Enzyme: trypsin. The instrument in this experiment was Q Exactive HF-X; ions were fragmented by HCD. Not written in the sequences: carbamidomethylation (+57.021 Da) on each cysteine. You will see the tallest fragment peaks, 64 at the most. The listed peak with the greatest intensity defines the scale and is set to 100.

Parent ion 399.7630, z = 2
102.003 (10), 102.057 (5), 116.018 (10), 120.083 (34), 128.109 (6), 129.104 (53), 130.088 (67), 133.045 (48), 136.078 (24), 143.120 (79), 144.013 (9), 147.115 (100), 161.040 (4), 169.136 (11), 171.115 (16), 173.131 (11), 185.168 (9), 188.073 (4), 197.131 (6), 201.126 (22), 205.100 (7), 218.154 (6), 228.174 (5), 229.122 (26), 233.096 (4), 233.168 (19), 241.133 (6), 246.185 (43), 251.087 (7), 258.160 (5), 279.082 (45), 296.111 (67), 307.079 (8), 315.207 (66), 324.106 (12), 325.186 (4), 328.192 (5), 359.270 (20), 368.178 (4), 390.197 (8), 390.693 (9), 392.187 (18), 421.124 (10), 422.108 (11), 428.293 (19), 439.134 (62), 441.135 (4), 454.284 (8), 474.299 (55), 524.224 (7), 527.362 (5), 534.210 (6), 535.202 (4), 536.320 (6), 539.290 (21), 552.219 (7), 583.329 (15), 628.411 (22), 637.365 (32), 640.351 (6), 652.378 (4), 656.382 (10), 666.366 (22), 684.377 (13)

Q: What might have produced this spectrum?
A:
#1 GITVIPAK (0.99)

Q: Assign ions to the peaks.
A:
| m/z | ion |
|---|---|
| 129.104 | y1-H2O |
| 130.088 | y1-NH3 |
| 143.120 | a2 |
| 147.115 | y1 |
| 171.115 | b2 |
| 201.126 | y2-NH3 |
| 218.154 | y2 |
| 315.207 | y3 |
| 428.293 | y4 |
| 527.362 | y5 |
| 628.411 | y6 |

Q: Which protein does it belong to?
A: YitT family protein (MX635_04225, A0AAW8RAQ3, Carnobacterium divergens), residues 230 to 237; it is shared, with other genes numbering 1.

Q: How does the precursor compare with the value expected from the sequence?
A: Expected m/z 399.7578; deviation +13.0 ppm.

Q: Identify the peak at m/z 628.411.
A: The peak at m/z 628.411 comes from y6, that is, the last 6 residues (TVIPAK), charge 1+.

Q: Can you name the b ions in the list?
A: b2.